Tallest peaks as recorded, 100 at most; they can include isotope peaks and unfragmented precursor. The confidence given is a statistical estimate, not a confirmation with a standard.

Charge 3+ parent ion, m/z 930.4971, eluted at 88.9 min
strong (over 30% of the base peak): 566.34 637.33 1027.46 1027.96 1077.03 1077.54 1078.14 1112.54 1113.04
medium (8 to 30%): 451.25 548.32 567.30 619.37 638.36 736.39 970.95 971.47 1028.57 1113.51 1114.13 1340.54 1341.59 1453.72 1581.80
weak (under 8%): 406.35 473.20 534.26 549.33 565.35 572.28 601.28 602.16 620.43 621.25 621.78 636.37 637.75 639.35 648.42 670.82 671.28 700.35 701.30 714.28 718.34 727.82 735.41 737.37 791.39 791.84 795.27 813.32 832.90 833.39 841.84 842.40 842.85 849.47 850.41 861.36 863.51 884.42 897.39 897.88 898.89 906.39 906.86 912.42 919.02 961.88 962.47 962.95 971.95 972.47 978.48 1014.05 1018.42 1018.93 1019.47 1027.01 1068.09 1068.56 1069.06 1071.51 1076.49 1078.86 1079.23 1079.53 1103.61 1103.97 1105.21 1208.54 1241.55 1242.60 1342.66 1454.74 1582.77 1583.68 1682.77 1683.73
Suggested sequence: [TMTpro]-TQGGSQTNYVLQTEELVAN[Deamidated]K[TMTpro] [98%]
Chemical formula: C108[13C]14H199N27[15N]4O42
Calculated monoisotopic mass: 2788.4740 Da
Intensity explained: 54%
Cleavages seen: 14 of 19
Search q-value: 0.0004
Residues the ladder does not order: G3-Q6, T7-Y9
Ion assignments: b1 = 406.35; y1 = 451.25; b2 = 534.26; y2-H2O = 548.32; y2 = 566.34; y2 iso1 = 567.30; y3-H2O = 619.37; y3-H2O iso1 = 620.43; y3 = 637.33; b10++ = 670.82; y4 = 736.39; y4 iso1 = 737.37; b13-H2O++ = 832.90; b13++ = 841.84; y5 = 849.47; y5 iso1 = 850.41; b6 = 863.51; b14-H2O++ = 897.39; b15-H2O++ = 961.88; b15++ = 970.95; y6 = 978.48; b16++ = 1027.46; b17-H2O++ = 1068.09; b17++ = 1077.54; b18++ = 1112.54; b9 = 1241.55; b9 iso1 = 1242.60; b10 = 1340.54; b10 iso1 = 1341.59; b11 = 1453.72; b11 iso1 = 1454.74; b12 = 1581.80; b12 iso1 = 1582.77; b13 = 1682.77; b13 iso1 = 1683.73

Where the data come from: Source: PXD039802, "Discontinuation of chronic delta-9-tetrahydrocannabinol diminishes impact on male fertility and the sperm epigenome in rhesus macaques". The specimen is from Macaca mulatta. Adult male rhesus macaques consumed daily THC edibles with stepwise dose increases, then stopped THC; each animal served as its own control. Seminal fluid was sampled before THC, at moderate and heavy THC doses, and after discontinuation, and compared by TMT quantitative proteomics. Recorded for this sample: run type: fraction series; material: seminal fluid; mixed conditions: pre-THC, moderate THC, heavy THC and post-discontinuation samples plus pooled reference. Digestion of the proteins employed trypsin. Mass spectrometer used: Orbitrap Fusion. Fragment tolerance: 0.5 m/z.